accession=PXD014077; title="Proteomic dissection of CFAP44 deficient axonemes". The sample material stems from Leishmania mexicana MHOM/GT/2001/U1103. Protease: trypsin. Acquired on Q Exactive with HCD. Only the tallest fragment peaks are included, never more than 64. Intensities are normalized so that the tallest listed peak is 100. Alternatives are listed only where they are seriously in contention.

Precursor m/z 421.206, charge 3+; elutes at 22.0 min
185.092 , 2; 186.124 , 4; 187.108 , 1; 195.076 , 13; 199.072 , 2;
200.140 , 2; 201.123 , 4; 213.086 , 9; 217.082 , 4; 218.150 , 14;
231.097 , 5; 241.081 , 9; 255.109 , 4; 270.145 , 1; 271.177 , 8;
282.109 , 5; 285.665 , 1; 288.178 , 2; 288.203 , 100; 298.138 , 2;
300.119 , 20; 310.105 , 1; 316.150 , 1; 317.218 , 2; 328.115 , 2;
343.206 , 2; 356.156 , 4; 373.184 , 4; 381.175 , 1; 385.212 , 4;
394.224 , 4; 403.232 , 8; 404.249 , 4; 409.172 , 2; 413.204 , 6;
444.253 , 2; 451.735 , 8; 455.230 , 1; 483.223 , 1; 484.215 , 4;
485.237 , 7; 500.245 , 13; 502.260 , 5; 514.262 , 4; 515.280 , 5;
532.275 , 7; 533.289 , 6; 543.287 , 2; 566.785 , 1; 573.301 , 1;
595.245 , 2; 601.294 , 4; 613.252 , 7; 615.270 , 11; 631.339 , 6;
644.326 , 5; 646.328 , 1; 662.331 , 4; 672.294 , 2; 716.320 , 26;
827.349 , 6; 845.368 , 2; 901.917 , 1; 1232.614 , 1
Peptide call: EETDRVEDLR [almost certain]
Modifications: none; Molecular formula: C50H84N16O22; Monoisotopic mass: 1260.5946 Da; Intensity explained: 50%; Protein: Dynein heavy chain, cytoplasmic (LMXM_25_0980, E9AXH6); Protein's organism: Leishmania mexicana; Neutral mass: 1260.596 Da; Order not shown by the fragments: L9-R10
Fragment matches:
y2	288.203
y3	403.232
y4	532.275
y5	631.339
y6++	394.224
y7++	451.735
y8++	502.260
y9++	566.785
y2-NH3	271.177
y3-H2O	385.212
y4-H2O	514.262
b2-H2O	241.081
b5-H2O	613.252
a2	231.097
int(TD-H2O)	199.072
int(TD)	217.082
int(TDR)	373.184
int(DRVE)	500.245
Probably co-isolated: GKPSDLEESVAK (3+), giving b2 186.124, y2 218.150, y3 317.218, y4 404.249, b5 485.237, y5 533.289, y6 662.331